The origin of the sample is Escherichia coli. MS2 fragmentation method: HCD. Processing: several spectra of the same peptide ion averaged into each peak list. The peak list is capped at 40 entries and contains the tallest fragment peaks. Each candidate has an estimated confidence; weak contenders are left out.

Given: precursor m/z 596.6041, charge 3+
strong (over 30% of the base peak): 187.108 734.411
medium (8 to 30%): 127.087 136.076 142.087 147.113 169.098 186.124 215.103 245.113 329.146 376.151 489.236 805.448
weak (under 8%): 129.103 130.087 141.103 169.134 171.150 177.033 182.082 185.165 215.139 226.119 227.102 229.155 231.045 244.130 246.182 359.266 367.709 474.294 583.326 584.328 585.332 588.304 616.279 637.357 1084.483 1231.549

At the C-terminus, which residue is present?
K (lysine).

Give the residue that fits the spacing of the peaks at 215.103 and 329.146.
The gap amounts to 114.043; the matching residue is asparagine (N) at residue mass 114.043.

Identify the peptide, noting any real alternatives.
DVNVFC(+305.07)APYDLVK
Confidence: secure, 99%

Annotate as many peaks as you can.
y1-H2O	129.103
y1-NH3	130.087
imm Y	136.076
int. AP-CO	141.103
y1	147.113
int. AP	169.098
a2	187.108
b2	215.103
y2-NH3	229.155
y2	246.182
b3	329.146
y3	359.266
y6++	367.709
int. PYD	376.151
y4	474.294
int. PYDL	489.236
int. PYDLV	588.304
y5	637.357
y6	734.411
y7	805.448

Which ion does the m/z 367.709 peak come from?
m/z 367.709, ion y6++, the last 6 residues (PYDLVK), charge 2+.

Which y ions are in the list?
y1, y2, y3, y4, y5, y6 and y7.